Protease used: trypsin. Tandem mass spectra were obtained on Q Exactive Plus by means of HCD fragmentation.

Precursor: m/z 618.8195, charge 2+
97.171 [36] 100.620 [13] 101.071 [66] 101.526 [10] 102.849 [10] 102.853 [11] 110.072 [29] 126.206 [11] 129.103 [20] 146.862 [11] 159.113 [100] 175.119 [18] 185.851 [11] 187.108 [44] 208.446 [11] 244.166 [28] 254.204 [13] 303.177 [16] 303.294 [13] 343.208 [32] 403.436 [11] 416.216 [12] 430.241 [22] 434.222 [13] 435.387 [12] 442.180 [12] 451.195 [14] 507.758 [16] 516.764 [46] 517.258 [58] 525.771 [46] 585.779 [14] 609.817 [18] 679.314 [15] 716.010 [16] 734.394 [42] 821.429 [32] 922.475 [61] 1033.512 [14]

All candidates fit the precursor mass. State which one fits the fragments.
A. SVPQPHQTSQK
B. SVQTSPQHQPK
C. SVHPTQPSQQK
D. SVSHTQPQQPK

SVQTSPQHQPK, option B.

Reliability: 99%
Interpreted peaks:
a2 159.113
imm Q 101.071
y8 922.475
y9-NH3^2+ 517.258
y9^2+ 525.771
y9-H2O^2+ 516.764
b2 187.108
y6 734.394
y7 821.429
imm H 110.072
y2 244.166
y1-H2O 129.103
precursor-H2O^2+ 609.817
y9-NH3 1033.512
b4 416.216